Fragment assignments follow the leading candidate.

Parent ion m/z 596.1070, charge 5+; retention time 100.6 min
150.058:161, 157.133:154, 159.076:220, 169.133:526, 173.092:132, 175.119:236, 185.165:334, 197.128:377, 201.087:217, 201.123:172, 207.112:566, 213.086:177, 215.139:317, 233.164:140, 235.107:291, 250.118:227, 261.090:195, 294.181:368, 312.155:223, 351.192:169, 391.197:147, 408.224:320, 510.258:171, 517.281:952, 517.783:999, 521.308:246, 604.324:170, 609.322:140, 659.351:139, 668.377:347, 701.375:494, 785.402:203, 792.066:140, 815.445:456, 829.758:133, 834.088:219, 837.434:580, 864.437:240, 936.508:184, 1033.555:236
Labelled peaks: a2+ (207.112) | y6+ (701.375) | b2+ (235.107) | y7+ (864.437) | y1+ (175.119) | y21+++ (834.088) | y5+ (604.324) | y6++ (351.192) | y11++ (659.351)
Peptide: YAEIFEANRPMLSHPDKIYPGQMLR
Match confidence: high
Mods: none
Elemental formula: C134H206N36O37S2
Share of listed intensity explained: 22%
Cleavages seen: 7 of 24
Protein's organism: Ruegeria pomeroyi
Precursor neutral mass: 2975.499 Da
Order not fixed by the main ion series: Y1-A2, E3-I4, F5-H14, P15-I18, G21-L24

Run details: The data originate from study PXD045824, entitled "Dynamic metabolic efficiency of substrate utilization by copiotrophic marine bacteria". Organisms in this study: Alteromonas macleodii and Ruegeria pomeroyi DSS-3. Experimental condition: strain: DSS-3; material: cells; medium: glucose + acetate. Digestion was done with trypsin. Run on Orbitrap Fusion.